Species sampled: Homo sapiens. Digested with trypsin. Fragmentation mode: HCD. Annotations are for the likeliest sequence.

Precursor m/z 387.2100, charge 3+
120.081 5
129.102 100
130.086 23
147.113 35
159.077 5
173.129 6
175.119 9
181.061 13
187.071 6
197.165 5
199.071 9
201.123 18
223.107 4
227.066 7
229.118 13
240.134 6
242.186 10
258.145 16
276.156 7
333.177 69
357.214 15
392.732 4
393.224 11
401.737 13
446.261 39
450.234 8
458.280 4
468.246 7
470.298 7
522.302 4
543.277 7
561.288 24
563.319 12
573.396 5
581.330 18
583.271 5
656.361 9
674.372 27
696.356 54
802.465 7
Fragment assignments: {"129.102": "y(1)-H2O", "130.086": "y(1)-NH3", "147.113": "y(1)", "159.077": "internal-GE-CO", "187.071": "internal-GE", "201.123": "internal-DL-CO", "227.066": "b(2)-H2O", "229.118": "internal-DL", "242.186": "internal-LK", "258.145": "y(2)-H2O", "276.156": "y(2)", "333.177": "y(3)", "357.214": "internal-DLK", "392.732": "y(7)-H2O^2", "393.224": "y(7)-NH3^2", "401.737": "y(7)^2", "446.261": "y(4)", "458.280": "y(8)^2", "468.246": "b(4)-H2O", "470.298": "internal-DLKL", "543.277": "y(5)-H2O", "561.288": "y(5)", "581.330": "b(5)-H2O", "656.361": "y(6)-H2O", "674.372": "y(6)", "696.356": "b(6)-H2O", "802.465": "y(7)"}
Sequences that fit:
* EDLKLDLGEK, probability 0.90
Modifications: none | Explained intensity: 86% | Bond coverage: 8 of 9 | Protein: Bifunctional peptidase and arginyl-hydroxylase JMJD5 (KDM8, Q8N371) | Residues: 31-40 | Neutral mass: 1158.608 Da